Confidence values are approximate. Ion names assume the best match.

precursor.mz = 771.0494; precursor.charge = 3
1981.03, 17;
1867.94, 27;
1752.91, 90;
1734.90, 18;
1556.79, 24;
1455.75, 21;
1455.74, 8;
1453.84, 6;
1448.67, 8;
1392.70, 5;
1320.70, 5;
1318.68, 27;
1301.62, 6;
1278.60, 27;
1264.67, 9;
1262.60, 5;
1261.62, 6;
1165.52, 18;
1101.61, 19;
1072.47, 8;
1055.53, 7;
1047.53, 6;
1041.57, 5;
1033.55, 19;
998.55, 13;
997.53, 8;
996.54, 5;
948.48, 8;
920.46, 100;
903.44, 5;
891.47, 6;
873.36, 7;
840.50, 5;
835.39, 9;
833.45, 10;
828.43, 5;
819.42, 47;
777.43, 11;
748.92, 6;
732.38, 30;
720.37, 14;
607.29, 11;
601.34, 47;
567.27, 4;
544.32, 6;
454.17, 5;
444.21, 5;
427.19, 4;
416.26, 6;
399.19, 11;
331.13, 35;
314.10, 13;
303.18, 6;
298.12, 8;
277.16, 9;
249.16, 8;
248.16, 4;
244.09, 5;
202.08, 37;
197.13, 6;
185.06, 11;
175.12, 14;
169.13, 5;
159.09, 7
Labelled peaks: 175.12 -> y1 +R, 303.18 -> y2 +Q, 416.26 -> y3 +L, 544.32 -> y4 +Q, 601.34 -> y5 +G, 732.38 -> y6 +M, 819.42 -> y7 +S, 920.46 -> y8 +T, 1033.55 -> y9 +I, 1318.68 -> y12 +GDL, 1455.74 -> y13 +H, 1556.79 -> y14 +T, 828.43 -> y15(2+) +V, 1752.91 -> y16 +P, 1867.94 -> y17 +D, 1981.03 -> y18 +L, 1055.53 -> y19(2+) +E, 202.08 -> b2 +SN, 331.13 -> b3 +E, 444.21 -> b4 +L, 1165.52 -> b11, 1278.60 -> b12 +L, 903.44 -> y8-NH3, 1734.90 -> y16-H2O, 185.06 -> b2-NH3, 314.10 -> b3-NH3, 427.19 -> b4-NH3, 169.13 -> int PV-CO, 197.13 -> int PV, 244.09 -> int NE, 607.29 -> int PVTHGD
Rank 1: SNELDPVTHGDLITSMGQLQR (very strong)
Modifications: none | Chemical formula: C96H159N29O35S | Precursor error: -0.4 ppm | Explained intensity: 72% | Cleavages seen: 18 of 20 | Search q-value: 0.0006

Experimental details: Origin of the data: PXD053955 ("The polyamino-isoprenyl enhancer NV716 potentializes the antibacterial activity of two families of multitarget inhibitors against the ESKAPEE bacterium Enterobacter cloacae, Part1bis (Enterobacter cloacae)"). Organism(s): Enterobacter cloacae. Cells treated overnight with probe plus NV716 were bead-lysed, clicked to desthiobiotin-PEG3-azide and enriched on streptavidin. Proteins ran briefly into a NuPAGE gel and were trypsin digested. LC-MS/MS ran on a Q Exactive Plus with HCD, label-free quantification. Sample details: strain: ATCC 23355; material: cell lysate; extract: streptavidin enrichment of click-labelled proteins. Digestion: trypsin. Source instrument: Q Exactive Plus. Fragment m/z values are singly charged equivalents where a charge could be assigned, and as recorded otherwise.